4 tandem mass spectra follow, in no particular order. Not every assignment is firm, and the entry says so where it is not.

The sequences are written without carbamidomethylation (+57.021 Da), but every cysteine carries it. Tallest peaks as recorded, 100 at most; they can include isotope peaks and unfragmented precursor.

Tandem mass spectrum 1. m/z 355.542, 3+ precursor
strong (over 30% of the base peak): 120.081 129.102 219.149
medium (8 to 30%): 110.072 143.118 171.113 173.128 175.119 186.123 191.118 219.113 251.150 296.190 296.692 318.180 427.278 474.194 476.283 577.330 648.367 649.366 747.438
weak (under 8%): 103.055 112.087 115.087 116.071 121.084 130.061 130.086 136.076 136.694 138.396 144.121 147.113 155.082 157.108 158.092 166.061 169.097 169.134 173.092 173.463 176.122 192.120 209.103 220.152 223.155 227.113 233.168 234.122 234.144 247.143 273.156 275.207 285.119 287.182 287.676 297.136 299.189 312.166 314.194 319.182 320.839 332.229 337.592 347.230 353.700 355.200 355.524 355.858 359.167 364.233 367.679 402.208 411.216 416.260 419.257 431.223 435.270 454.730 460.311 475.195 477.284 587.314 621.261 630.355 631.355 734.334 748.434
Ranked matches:
1. VAFVATGSGKK - 0.99
Peak annotations:
  120.081 imm(F)
  121.084 imm(F) isotope
  129.102 y1-18
  130.086 y1-17
  143.118 a2
  144.121 a2 isotope
  147.113 y1
  171.113 b2
  273.156 int SGK
  275.207 y2
  318.180 b3
  319.182 b3 isotope
  332.229 y3
  419.257 y4
  476.283 y5
  477.284 y5 isotope
  577.330 y6
  630.355 y7-18
  631.355 y7-18 isotope
  648.367 y7
  649.366 y7 isotope
  747.438 y8

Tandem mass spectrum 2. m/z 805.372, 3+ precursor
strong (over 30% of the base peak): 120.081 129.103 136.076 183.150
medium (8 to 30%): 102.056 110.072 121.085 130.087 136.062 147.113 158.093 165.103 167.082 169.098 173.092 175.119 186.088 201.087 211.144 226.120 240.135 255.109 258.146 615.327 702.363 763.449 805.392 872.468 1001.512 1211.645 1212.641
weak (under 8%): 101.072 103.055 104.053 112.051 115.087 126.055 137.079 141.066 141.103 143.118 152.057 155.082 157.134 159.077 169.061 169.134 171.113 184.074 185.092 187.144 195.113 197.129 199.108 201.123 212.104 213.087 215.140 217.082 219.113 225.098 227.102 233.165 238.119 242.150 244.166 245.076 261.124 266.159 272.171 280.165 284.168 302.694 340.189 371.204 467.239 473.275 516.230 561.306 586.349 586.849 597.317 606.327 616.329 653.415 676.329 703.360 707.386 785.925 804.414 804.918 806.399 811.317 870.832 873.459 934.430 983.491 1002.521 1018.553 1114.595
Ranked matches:
1. NASGGQGSST(+79.97)IYPIEGLSPFSHK - 0.45
2. NAS(+79.97)GGQGSSTIYPIEGLSPFSHK - 0.30
3. NASGGQGSS(+79.97)TIYPIEGLSPFSHK - 0.10
4. NASGGQGS(+79.97)STIYPIEGLSPFSHK - 0.10
Positional isomers that this scan does not fully resolve.
Peak annotations for the leading candidate:
  101.072 imm(Q)
  102.056 imm(E)
  110.072 imm(H)
  120.081 imm(F)
  121.085 imm(F) isotope
  129.103 y1-18
  130.087 y1-17
  136.076 imm(Y)
  137.079 imm(Y) isotope
  147.113 y1
  158.093 a2
  169.061 b2-17
  186.088 b2
  240.135 int GLS-18
  255.109 b3-18
  258.146 int GLS
  284.168 y2
  340.189 int PIE
  371.204 y3
  597.317 y5-18
  606.327 y11(2+)
  615.327 y5
  616.329 y5 isotope
  702.363 y6
  703.360 y6 isotope
  785.925 y14-98(2+)
  872.468 y8
  983.491 y9-18
  1001.512 y9
  1002.521 y9 isotope
  1114.595 y10
  1211.645 y11
  1212.641 y11 isotope

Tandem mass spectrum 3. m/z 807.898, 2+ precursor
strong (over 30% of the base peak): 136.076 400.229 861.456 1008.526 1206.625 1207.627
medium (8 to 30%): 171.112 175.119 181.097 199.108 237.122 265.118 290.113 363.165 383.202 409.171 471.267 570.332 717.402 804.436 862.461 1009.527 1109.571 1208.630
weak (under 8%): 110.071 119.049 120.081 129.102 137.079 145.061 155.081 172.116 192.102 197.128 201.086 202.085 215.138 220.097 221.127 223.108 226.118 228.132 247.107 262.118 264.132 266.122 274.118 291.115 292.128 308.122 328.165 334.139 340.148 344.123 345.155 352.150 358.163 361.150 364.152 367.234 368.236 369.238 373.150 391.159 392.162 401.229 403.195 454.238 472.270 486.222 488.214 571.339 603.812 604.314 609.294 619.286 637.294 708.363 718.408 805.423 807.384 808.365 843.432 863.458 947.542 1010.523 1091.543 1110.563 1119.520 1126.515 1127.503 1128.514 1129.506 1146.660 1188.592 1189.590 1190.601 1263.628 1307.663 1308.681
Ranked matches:
1. GSYTPTFGSFVAPQR - 0.99
Peak annotations:
  120.081 imm(F)
  136.076 imm(Y)
  137.079 imm(Y) isotope
  145.061 b2
  171.112 int VA
  172.116 int VA isotope
  175.119 y1
  181.097 int TP-18
  199.108 int TP
  226.118 int PQ
  237.122 int YT-28
  247.107 int YT-18
  265.118 int YT
  266.122 int YT isotope
  274.118 int FGS-18
  290.113 b3-18
  291.115 b3-18 isotope
  292.128 int FGS
  308.122 b3
  334.139 int SYT-18
  352.150 int SYT
  383.202 y3-17
  391.159 b4-18
  392.162 b4-18 isotope
  400.229 y3
  401.229 y3 isotope
  403.195 int PTFG
  409.171 b4
  454.238 y4-17
  471.267 y4
  472.270 y4 isotope
  488.214 b5-18
  570.332 y5
  571.339 y5 isotope
  603.812 y11(2+)
  604.314 y11(2+) isotope
  637.294 int PTFGSF
  717.402 y6
  718.408 y6 isotope
  804.436 y7
  861.456 y8
  862.461 y8 isotope
  863.458 y8 2nd isotope
  1008.526 y9
  1009.527 y9 isotope
  1010.523 y9 2nd isotope
  1109.571 y10
  1126.515 b11-18
  1206.625 y11
  1207.627 y11 isotope
  1208.630 y11 2nd isotope
  1307.663 y12

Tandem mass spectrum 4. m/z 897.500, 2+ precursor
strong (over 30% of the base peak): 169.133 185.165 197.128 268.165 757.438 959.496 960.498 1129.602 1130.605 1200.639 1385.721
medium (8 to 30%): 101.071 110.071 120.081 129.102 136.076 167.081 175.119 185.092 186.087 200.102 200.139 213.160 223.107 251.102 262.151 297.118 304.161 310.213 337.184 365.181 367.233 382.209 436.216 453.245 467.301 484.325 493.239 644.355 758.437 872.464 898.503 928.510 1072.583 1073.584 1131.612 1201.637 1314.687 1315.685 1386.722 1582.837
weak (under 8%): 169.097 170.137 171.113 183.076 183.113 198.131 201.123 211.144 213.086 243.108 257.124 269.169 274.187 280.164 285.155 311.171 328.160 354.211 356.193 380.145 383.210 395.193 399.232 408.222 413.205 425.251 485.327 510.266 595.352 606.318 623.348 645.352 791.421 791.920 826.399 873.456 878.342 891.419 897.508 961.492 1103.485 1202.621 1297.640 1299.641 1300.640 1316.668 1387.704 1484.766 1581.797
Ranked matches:
1. VIPVANAGISDICPIVR - 0.99
Peak annotations:
  175.119 y1
  185.165 a2
  213.160 b2
  243.108 int NAG
  257.124 int ANA
  268.165 int PVA
  269.169 int PVA isotope
  274.187 y2
  285.155 int VAN
  310.213 b3
  356.193 int VANA
  382.209 int PVAN
  383.210 int PVAN isotope
  453.245 int PVANA
  467.301 y4-17
  484.325 y4
  485.327 y4 isotope
  510.266 int PVANAG
  644.355 y5
  757.438 y6
  758.437 y6 isotope
  791.421 y15(2+)
  791.920 y15(2+) isotope
  872.464 y7
  959.496 y8
  960.498 y8 isotope
  1072.583 y9
  1073.584 y9 isotope
  1129.602 y10
  1130.605 y10 isotope
  1131.612 y10 2nd isotope
  1200.639 y11
  1201.637 y11 isotope
  1314.687 y12
  1315.685 y12 isotope
  1385.721 y13
  1386.722 y13 isotope

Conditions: The sample was taken from Neurospora crassa. Cleavage enzyme: trypsin. The instrument used was Q Exactive.